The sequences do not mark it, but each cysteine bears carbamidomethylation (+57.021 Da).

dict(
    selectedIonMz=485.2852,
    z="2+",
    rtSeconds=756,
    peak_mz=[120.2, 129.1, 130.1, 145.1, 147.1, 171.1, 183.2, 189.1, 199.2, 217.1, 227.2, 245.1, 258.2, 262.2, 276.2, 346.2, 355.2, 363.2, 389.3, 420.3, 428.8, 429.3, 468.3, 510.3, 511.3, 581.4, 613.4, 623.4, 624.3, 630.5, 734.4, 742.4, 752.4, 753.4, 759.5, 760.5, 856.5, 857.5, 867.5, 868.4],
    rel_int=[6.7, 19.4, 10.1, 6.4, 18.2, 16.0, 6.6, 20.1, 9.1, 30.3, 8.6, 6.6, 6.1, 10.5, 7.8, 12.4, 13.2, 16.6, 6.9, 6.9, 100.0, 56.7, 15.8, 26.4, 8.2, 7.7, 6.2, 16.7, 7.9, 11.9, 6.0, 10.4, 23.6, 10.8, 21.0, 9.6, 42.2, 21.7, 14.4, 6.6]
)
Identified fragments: 428.8 y7++ | 856.5 y7+ | 857.5 y7+ iso1 | 759.5 y6+ | 129.1 y1-H2O+ | 147.1 y1+ | 468.3 b4+ | 630.5 y5+ | 742.4 y6-NH3+ | 760.5 y6+ iso1 | 276.2 y2+ | 581.4 b5+ | 389.3 y3+ | 183.2 a2+ | 613.4 y5-NH3+ | 258.2 y2-H2O+
Best hit: IPEQIIEK
Reliability: 99%
PTMs: none; Formula: C44H76N10O14; Calculated monoisotopic mass: 968.5542 Da; Share of listed intensity explained: 47%; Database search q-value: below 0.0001; Protein match: Multifunctional fusion protein (rpo1C, A9A460); Residues: 135-142; Order not fixed by the main ion series: none

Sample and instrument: Organism of origin: Nitrosopumilus maritimus SCM1. Sample details: strain: SCM1; material: whole cells; medium: trace metal clean medium with 1 mM ammonia. The digestion used trypsin. Mass spectrometer used: Orbitrap Fusion. Low-resolution MS/MS; allow 0.5 m/z on fragment masses.